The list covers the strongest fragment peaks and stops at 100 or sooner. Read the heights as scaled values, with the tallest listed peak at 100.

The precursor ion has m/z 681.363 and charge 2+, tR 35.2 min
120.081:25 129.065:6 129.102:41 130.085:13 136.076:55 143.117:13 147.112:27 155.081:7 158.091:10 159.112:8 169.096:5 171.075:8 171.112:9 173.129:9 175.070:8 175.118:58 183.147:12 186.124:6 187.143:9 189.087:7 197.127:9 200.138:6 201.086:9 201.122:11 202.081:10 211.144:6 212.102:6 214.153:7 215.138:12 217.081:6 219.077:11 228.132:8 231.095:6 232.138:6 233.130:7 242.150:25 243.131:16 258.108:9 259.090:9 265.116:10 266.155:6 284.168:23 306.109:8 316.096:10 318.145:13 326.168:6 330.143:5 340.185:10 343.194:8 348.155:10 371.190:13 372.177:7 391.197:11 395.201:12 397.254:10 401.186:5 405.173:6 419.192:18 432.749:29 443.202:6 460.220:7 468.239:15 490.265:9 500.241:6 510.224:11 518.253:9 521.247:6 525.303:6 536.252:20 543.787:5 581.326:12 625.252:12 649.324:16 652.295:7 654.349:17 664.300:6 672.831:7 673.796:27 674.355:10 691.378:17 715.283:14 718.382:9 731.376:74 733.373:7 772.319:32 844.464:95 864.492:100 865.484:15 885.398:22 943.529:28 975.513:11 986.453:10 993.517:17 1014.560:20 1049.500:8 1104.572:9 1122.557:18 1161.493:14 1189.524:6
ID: LSM[Oxidation]AVIGTINGGGR (confident)
Mods: oxidation on M3; Intensity explained: 29%
Labelled peaks:
- y1-NH3, 158.091
- a2, 173.129
- y1, 175.118
- b2, 201.122
- y2, 232.138
- int. SM[Oxidation]A, 306.109
- int. M[Oxidation]AV, 318.145
- b3-H2O, 330.143
- b3, 348.155
- a4, 391.197
- b4-H2O, 401.186
- b4, 419.192
- y5-NH3, 443.202
- y5, 460.220
- a5, 490.265
- b5-H2O, 500.241
- b5, 518.253
- y7, 674.355
- y8, 731.376
- y9, 844.464
- y10, 943.529
- y11, 1014.560
Likely also present: SSNSTLFDDYGR (2+, m/z 681.30): b2 175.070, y3 395.201, y4 510.224, y5 625.252, y6 772.319, y7 885.398, y8 986.453

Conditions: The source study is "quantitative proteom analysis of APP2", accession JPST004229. The material is from Arabidopsis thaliana. Peptides were produced with trypsin as the protease. Instrument: Orbitrap Exploris 480, HCD.